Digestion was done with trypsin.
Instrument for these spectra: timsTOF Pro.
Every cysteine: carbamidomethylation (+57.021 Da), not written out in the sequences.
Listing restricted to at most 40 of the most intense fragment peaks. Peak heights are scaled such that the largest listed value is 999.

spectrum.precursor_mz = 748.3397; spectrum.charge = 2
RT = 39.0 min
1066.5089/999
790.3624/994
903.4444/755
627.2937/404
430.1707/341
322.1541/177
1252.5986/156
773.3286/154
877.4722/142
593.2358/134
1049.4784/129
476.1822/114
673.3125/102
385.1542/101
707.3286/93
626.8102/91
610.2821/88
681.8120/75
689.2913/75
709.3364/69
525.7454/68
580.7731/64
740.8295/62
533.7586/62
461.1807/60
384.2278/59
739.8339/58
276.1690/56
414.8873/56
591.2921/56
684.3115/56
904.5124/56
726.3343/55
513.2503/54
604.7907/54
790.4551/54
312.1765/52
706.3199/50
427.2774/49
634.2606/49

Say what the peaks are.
[(312.1765, "y2 +HR"), (513.2503, "y4 +SN"), (627.2937, "y5 +N"), (790.3624, "y6 +Y"), (903.4444, "y7 +L"), (1066.5089, "y8 +Y"), (533.7586, "y8^2+"), (1252.5986, "y9 +W"), (430.1707, "b3 +DQW"), (593.2358, "b4 +Y"), (706.3199, "b5 +L"), (773.3286, "y6-NH3"), (1049.4784, "y8-NH3"), (681.8120, "y10-H2O^2+"), (689.2913, "b5-NH3"), (739.8339, "prec-NH3^2+"), (591.2921, "QWYL internal")]

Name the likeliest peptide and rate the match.
DQWYLYNSNHR
Est. probability: 0.99

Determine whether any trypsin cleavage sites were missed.
The peptide contains none.

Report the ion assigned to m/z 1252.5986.
Identity of m/z 1252.5986: y9 - the last 9 residues (WYLYNSNHR), charge 1+.